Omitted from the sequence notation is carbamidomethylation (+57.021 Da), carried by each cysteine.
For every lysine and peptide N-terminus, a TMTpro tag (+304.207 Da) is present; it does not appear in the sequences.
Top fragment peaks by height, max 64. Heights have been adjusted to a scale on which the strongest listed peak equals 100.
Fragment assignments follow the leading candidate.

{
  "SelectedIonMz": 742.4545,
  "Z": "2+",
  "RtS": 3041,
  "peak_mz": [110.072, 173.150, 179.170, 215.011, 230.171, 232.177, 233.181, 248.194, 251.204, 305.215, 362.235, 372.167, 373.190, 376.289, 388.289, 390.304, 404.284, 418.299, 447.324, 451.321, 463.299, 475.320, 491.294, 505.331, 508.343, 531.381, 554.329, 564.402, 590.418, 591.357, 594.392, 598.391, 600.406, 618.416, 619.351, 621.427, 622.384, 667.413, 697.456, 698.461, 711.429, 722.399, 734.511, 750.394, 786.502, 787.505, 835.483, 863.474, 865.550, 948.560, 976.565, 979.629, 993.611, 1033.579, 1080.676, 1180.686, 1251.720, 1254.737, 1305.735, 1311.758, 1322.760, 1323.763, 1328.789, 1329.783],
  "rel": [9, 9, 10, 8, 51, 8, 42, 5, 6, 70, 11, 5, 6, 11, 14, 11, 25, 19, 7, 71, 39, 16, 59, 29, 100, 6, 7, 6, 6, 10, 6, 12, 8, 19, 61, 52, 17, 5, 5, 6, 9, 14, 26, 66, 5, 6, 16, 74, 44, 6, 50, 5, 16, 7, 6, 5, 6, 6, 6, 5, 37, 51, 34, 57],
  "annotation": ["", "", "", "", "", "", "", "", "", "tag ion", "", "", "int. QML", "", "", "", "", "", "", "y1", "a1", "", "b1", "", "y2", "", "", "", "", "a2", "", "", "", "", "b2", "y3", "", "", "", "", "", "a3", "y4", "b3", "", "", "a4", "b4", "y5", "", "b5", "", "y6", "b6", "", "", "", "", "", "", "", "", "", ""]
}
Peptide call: WQMLIGK (0.99)
Modifications: only the fixed ones; Formula: C57[13C]14H116N12[15N]4O15S; Theoretical neutral mass: 1482.8878 Da; Precursor error: +4.5 ppm; Backbone bonds with an ion: 6 of 6; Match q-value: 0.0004; Protein: Zinc finger CCCH-type antiviral protein 1 (ZC3HAV1, Q7Z2W4); Position in protein: 538-544; Precursor neutral mass: 1482.894 Da; Order not shown by the fragments: none

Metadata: Sample species: Homo sapiens. Experimental condition: material: cells; health: childhood B cell precursor acute lymphoblastic leukemia; extract: soluble protein after heat treatment; fraction: 56. The proteins were cleaved with trypsin. Instrument = Q Exactive HF; fragmentation = HCD.